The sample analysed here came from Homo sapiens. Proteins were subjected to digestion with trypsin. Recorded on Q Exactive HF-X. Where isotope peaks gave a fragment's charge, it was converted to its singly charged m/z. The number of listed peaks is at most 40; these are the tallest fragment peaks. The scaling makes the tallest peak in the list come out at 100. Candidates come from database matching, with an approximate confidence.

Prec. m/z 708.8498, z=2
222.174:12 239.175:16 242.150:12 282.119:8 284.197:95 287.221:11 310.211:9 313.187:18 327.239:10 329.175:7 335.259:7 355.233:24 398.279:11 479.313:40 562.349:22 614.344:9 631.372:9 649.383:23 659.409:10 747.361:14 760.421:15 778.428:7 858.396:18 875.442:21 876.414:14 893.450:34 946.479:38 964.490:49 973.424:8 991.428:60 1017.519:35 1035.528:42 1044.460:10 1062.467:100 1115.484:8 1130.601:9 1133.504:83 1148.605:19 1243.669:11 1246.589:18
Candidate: GILAADEST[Phospho]GSIAK[Label:2H(4)] (0.60) / GILAADES[Phospho]TGSIAK[Label:2H(4)] (0.35)
From protein: Fructose-bisphosphate aldolase A (ALDOA, P04075) | Location: 29-42 | Measured neutral mass: 1415.685 Da
Peak annotations for the leading candidate:
m/z 222.174: y2
m/z 284.197: b3
m/z 327.239: a4
m/z 335.259: y3
m/z 355.233: b4
m/z 479.313: y5
m/z 562.349: y6-H3PO4
m/z 649.383: y7-H3PO4
m/z 747.361: y7
m/z 778.428: y8-H3PO4
m/z 858.396: y8-H2O
m/z 893.450: y9-H3PO4
m/z 964.490: y10-H3PO4
m/z 973.424: y9-H2O
m/z 991.428: y9
m/z 1035.528: y11-H3PO4
m/z 1044.460: y10-H2O
m/z 1062.467: y10
m/z 1115.484: y11-H2O
m/z 1133.504: y11
m/z 1148.605: y12-H3PO4
m/z 1246.589: y12